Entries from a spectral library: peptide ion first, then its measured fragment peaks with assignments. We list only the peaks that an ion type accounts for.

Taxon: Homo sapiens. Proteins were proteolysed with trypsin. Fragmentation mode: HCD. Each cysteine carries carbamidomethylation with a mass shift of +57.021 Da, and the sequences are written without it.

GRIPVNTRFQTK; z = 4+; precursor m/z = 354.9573
120.081 7 imm(F)
129.102 21 y1-H2O
130.086 14 y1-NH3
147.112 12 y1
197.103 13 b2-NH3
212.636 1 b4^2+
214.129 31 b2
230.149 2 y2-H2O
248.159 3 y2
299.218 15 a3
327.213 100 b3
340.197 1 y5^2+
364.203 2 y9^3+
372.199 2 internal NTR
381.716 1 y6-H2O^2+
390.721 9 y6^2+
424.268 2 b4
438.737 8 y7-H2O^2+
439.231 13 y7-NH3^2+
447.742 53 y7^2+
488.271 1 y8-H2O^2+
488.764 3 y8-NH3^2+
497.277 7 y8^2+
519.266 2 internal NTRF
533.280 1 internal TRFQ
537.291 1 y9-NH3^2+
545.803 3 y9^2+
679.389 2 y5
780.436 1 y6
894.471 1 y7
Estimated probability: 0.99